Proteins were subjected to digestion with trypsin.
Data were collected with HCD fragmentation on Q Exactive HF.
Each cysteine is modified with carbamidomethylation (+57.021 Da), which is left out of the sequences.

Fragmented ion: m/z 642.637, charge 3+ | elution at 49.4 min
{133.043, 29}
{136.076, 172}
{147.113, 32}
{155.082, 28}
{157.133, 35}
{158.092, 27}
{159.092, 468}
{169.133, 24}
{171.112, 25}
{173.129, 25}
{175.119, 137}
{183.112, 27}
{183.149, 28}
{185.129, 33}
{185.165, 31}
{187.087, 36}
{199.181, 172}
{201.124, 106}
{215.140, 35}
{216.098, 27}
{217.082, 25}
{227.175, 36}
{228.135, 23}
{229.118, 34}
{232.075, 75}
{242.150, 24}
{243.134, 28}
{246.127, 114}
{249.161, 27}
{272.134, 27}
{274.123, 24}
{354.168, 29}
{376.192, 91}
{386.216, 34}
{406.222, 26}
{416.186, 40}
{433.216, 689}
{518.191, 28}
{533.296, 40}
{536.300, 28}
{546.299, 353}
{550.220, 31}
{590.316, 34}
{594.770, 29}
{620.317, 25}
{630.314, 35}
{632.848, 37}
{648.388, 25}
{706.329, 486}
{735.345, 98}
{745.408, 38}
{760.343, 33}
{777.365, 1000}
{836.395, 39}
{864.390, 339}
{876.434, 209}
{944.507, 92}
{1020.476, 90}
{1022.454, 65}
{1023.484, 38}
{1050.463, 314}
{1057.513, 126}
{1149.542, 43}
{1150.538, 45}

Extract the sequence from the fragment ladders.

Given a precursor m/z of 642.637 and a charge of 3+, the neutral mass equals 1924.889 Da.

y series, C-terminal end first, starting from the mass of water plus a proton (19.018):
y1 175.119: +156.101 = R
y3 376.192: +201.073 = possibly N + S
y4 433.216: +57.024 = G
y5 546.299: +113.083 = L/I
y6 706.329: +160.030 = C(+57.02)
y7 777.365: +71.036 = A
y8 876.434: +99.069 = V
Last y -> MH+ (whole peptide): 1049.46 = an open gap

b ladder, read from the N-terminal end, beginning with a proton (1.007):
b ion 386.216: +385.209 = an open gap
b ion 533.296: +147.080 = F
b ion 620.317: +87.021 = S
b ion 735.345: +115.028 = D
b ion 864.390: +129.045 = E
b ion 1050.463: +186.073 = W
b ion 1149.542: +99.079 = V

The steps fix [385.209 Da]FSDEWVACLG[201.073 Da]R, where a mass stands for residues that they leave open. I and L are not distinguished.

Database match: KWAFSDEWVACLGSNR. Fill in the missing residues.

385.209 Da is KWA, whose residues add up to 385.211.
201.073 Da is SN, whose residues add up to 201.075.
The whole peptide comes to 1924.889 Da, against 1924.889 measured.

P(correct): 0.99
Matched peaks:
m/z 133.043: immonium C(cam)
m/z 158.092: b2 2+
m/z 159.092: immonium W
m/z 171.112: int(VA)
m/z 175.119: y1
m/z 232.075: int(AC)
m/z 246.127: int(CL-CO)
m/z 272.134: y2-NH3
m/z 274.123: int(CL)
m/z 376.192: y3
m/z 386.216: b3
m/z 416.186: y4-NH3
m/z 433.216: y4
m/z 518.191: int(SDEW)
m/z 533.296: b4
m/z 546.299: y5
m/z 620.317: b5
m/z 706.329: y6
m/z 735.345: b6
m/z 760.343: y7-NH3
m/z 777.365: y7
m/z 836.395: a7
m/z 864.390: b7
m/z 876.434: y8
m/z 1050.463: b8
m/z 1149.542: b9
m/z 1150.538: b9 M+1